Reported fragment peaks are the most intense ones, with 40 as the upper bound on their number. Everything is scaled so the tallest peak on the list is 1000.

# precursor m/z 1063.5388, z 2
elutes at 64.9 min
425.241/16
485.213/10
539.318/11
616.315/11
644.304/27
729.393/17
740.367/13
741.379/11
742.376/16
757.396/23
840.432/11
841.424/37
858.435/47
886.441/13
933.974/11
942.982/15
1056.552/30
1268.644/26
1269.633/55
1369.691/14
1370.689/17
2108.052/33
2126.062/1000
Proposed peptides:
  LEIC[Propionamide]NLTPDTLTSDTYKK (high, 90%)
PTMs: propionamide on C4
Chemical formula: C92H152N22O33S
Monoisotopic mass: 2125.0613 Da
Precursor error: +0.8 ppm
Share of listed intensity explained: 89%
Cleavages seen: 6 of 17
Protein match: Calpain-2 catalytic subunit (CAPN2, P17655)
Annotated peaks: {"y4": 539.318, "a5": 616.315, "b5": 644.304, "a6": 729.393, "b6-NH3": 740.367, "y6": 741.379, "b6": 757.396, "b7-H2O": 840.432, "b7-NH3": 841.424, "b7": 858.435, "y16-NH3++": 933.974, "y9": 1056.552, "y11": 1268.644, "y12": 1369.691, "y12 iso1": 1370.689, "p": 2126.062}

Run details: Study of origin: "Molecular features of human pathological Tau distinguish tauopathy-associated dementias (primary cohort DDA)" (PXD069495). Organism(s): Homo sapiens. Sample conditions: material: cerebral cortex; clinical group: Alzheimer disease; extract: sarkosyl-insoluble fraction. Peptides were produced with trypsin as the protease. MS/MS acquired on timsTOF Pro.